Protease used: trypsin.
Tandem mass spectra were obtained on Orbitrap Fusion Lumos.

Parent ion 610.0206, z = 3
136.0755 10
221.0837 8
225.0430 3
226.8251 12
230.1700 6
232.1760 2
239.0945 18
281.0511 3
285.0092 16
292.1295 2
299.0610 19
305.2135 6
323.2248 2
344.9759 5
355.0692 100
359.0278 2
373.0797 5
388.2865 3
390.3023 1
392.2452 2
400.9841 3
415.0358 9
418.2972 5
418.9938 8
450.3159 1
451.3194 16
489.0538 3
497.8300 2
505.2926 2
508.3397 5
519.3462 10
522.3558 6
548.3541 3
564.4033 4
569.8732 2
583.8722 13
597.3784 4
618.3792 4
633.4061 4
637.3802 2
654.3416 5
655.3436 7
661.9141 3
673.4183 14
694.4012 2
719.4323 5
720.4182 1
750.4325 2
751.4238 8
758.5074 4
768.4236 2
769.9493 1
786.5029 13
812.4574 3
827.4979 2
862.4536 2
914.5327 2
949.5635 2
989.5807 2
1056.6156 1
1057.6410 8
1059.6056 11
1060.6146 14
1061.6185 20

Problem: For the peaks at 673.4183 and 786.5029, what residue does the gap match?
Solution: With a residue mass of 113.0841, leucine or isoleucine (L/I) matches the gap of 113.0846.

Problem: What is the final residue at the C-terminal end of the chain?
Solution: K, that is, lysine.

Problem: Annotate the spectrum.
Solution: 136.0755 immonium Y, 305.2135 intact tag, 390.3023 a1, 418.2972 b1, 451.3194 y1, 519.3462 b2, 522.3558 y2, 637.3802 y3, 673.4183 b4, 694.4012 y4, 751.4238 y5, 758.5074 a5, 786.5029 b5, 862.4536 y6-NH3, 949.5635 b6, 1059.6056 b7-H2O, 1060.6146 b7-H2O isotope

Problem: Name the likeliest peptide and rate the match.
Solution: (tmtpro)-LTPGIYQGGN(deam)AK(tmtpro)
Confidence in the match: confident

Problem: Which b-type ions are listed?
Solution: b1, b2, b4, b5 and b6.

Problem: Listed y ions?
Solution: y1, y2, y3, y4 and y5.

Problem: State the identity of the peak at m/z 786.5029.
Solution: The ion observed at m/z 786.5029 is b5. It represents the first 5 residues (LTPGI), charge 1+.

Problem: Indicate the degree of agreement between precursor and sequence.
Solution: With a calculated m/z of 610.0202, the error comes to +0.7 ppm.